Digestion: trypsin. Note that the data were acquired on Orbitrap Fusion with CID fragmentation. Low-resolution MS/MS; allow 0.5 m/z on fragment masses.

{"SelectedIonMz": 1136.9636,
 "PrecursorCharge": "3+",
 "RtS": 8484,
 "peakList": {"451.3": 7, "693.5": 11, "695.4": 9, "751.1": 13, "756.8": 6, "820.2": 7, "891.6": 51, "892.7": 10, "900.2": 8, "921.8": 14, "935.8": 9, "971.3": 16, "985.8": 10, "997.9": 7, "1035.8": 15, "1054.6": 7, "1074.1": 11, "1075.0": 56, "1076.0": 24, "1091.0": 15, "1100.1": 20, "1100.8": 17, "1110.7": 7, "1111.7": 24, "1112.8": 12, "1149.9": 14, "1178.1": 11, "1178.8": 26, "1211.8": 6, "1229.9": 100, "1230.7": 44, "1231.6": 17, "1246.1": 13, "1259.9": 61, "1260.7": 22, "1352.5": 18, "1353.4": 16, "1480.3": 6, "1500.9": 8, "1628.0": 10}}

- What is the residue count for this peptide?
  The peptide is 23 residues long.

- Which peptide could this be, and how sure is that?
  (+304.21)-GYVK(+304.21)DVDDGLQAAEEVGYPVMIK(+304.21)
Est. probability: 99%
Not ruled out: none in contention

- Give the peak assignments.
    451.3 y1
  695.4 y3
  891.6 y5
  1054.6 y6
  1111.7 y7
  693.5 b7++
  1500.9 b8
  751.1 b8++
  900.2 b11++
  935.8 b12++
  971.3 b13++
  1035.8 b14++
  1100.1 b15++
  1149.9 b16++
  1178.1 b17++
  1259.9 b18++
  1110.7 y18-H2O++
  1091.0 b15-H2O++
  892.7 y5 isotope
  1112.8 y7 isotope

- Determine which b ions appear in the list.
  b7, b8, b11, b12, b13, b14, b15, b16, b17 and b18.